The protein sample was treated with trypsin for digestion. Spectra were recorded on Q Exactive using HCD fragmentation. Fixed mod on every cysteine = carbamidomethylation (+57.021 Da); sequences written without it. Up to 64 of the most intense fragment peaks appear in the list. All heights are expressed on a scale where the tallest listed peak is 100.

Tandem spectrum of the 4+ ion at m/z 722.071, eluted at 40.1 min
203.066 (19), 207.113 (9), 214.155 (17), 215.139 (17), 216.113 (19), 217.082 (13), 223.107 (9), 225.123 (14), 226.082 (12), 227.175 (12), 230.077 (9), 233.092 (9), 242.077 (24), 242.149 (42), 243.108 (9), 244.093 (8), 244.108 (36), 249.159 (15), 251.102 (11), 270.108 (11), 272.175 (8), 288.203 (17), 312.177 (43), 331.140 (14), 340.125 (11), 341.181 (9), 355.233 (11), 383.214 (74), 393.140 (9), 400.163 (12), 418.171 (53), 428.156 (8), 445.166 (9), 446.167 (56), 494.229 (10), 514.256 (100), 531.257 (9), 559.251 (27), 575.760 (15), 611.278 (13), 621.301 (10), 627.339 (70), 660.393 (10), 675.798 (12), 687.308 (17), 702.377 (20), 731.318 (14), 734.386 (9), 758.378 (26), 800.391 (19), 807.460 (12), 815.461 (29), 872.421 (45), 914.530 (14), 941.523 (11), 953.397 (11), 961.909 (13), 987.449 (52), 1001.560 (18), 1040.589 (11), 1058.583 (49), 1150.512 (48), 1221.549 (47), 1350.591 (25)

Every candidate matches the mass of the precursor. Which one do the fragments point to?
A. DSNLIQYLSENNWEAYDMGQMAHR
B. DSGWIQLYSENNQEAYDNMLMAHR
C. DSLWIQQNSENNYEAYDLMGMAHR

The answer is B. For the b and y ions, the match counts are 4 for A, 20 for B and 4 for C.

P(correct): 99%
Peak labels: 203.066 (b2), 214.155 (int(IQ-CO)), 216.113 (int(GW-CO)), 217.082 (int(SE)), 223.107 (int(YS-CO)), 226.082 (int(EN-H2O)), 230.077 (int(DN)), 233.092 (int(YS-H2O)), 242.077 (b3-H2O), 242.149 (int(IQ)), 243.108 (int(NQ)), 244.093 (int(EN)), 244.108 (int(GW)), 251.102 (int(YS)), 312.177 (y2), 331.140 (int(SGW)), 355.233 (int(IQL)), 383.214 (y3), 393.140 (int(YDN)), 418.171 (a4), 428.156 (b4-H2O), 445.166 (int(SENN)), 446.167 (b4), 494.229 (y8²⁺), 514.256 (y4), 531.257 (a5), 559.251 (b5), 575.760 (y9²⁺), 611.278 (y10²⁺), 627.339 (y5), 675.798 (y11²⁺), 687.308 (b6), 731.318 (y12-NH3²⁺), 758.378 (y6), 800.391 (b7), 872.421 (y7), 953.397 (y16-NH3²⁺), 961.909 (y16²⁺), 987.449 (y8), 1150.512 (y9), 1221.549 (y10), 1350.591 (y11)